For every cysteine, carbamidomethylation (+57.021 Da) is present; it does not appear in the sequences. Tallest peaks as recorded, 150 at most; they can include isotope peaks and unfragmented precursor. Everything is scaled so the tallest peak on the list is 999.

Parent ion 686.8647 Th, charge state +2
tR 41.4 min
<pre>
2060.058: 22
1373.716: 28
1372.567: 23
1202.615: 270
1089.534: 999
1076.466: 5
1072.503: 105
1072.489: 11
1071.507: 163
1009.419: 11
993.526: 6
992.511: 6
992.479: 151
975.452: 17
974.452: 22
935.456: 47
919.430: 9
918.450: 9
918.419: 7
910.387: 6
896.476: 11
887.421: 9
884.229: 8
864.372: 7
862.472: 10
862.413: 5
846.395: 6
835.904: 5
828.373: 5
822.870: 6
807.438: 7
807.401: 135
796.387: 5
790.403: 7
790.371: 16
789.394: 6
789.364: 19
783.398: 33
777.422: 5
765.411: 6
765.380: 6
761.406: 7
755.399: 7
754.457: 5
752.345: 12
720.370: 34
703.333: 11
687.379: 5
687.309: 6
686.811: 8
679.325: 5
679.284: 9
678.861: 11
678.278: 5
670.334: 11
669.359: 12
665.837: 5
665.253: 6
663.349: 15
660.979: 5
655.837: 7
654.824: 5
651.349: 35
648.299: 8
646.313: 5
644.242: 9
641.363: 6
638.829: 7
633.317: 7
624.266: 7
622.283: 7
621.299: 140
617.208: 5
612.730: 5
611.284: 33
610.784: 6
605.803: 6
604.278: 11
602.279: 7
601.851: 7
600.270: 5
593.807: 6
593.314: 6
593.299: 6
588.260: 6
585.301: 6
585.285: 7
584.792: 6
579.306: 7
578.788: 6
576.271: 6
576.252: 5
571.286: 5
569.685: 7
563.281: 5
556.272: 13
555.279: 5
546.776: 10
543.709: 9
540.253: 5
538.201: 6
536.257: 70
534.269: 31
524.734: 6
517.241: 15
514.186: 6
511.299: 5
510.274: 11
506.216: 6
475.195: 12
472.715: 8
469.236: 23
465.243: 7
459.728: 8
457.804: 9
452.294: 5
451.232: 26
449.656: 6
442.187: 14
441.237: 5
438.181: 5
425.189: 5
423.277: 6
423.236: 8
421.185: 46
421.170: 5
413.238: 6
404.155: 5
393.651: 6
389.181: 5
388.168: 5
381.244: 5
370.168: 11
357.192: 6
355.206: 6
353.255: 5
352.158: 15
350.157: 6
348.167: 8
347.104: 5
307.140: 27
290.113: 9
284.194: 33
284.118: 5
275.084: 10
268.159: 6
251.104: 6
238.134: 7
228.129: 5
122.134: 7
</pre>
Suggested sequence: AVLPGQSVSLNCK 99%
Calculated monoisotopic mass: 1371.7180 Da
Error: -2.3 ppm
Assigned peaks:
- 1089.534: y10
- 1202.615: y11
- 1071.507: y10-18
- 992.479: y9
- 621.299: y5
- 807.401: y7
- 1072.503: y10-18 13C
- 536.257: y10-18^2
- 935.456: y8
- 421.185: y3
- 651.349: y12^2
- 720.370: y6
- 284.194: b3
- 534.269: y4
- 307.140: y2
- 469.236: internal-PGQSV
- 517.241: y4-17
- 556.272: internal-PGQSVS
- 475.195: internal-SLNC
- 703.333: y6-17
- 604.278: y5-17
- 370.168: internal-PGQS
- 290.113: y2-17
- 593.299: y11-17^2
- 789.394: y7-18
- 353.255: a4
- 381.244: b4
- 404.155: y3-17

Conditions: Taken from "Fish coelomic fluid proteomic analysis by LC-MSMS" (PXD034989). The sample was digested using trypsin. Mass spectrometer used: timsTOF Pro.